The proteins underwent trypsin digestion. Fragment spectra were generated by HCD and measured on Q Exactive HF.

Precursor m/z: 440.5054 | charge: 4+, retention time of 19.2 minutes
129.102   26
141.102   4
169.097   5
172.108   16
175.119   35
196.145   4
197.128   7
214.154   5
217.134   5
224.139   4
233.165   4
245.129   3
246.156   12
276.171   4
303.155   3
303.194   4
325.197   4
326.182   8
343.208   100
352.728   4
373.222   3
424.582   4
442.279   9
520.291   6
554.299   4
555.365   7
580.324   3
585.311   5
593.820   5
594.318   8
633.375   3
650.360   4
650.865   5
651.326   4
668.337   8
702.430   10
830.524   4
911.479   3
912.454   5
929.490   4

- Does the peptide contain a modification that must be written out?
  Modifications to report: none.

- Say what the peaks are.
  - y1, 175.119
- y2, 246.156
- y3, 343.208
- y3^2, 172.108
- y4, 442.279
- y5, 555.365
- y6, 702.430
- y7, 830.524
- b8, 929.490
- y3-18, 325.197
- y3-17, 326.182
- b2-18, 224.139
- b5-17, 554.299
- b6-17, 668.337
- b8-18, 911.479
- b8-17, 912.454
- b9-18^2, 520.291
- b10-18^2, 593.820
- b10-17^2, 594.318
- b11-18^2, 650.360
- a2, 214.154
- internal PA-28, 141.102
- internal PA, 169.097
- internal VP, 197.128
- internal PF-28, 217.134
- internal PF, 245.129
- internal FK, 276.171
- internal PFK, 373.222
- internal PFKFL, 633.375
- b11-18^2 isotope, 650.865

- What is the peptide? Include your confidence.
  QLKSNNPFKFLVPAR, firm, 99%

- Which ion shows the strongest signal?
  At m/z 343.208: y3, corresponding to the last 3 residues (PAR), charge 1+.

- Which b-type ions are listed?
  b8.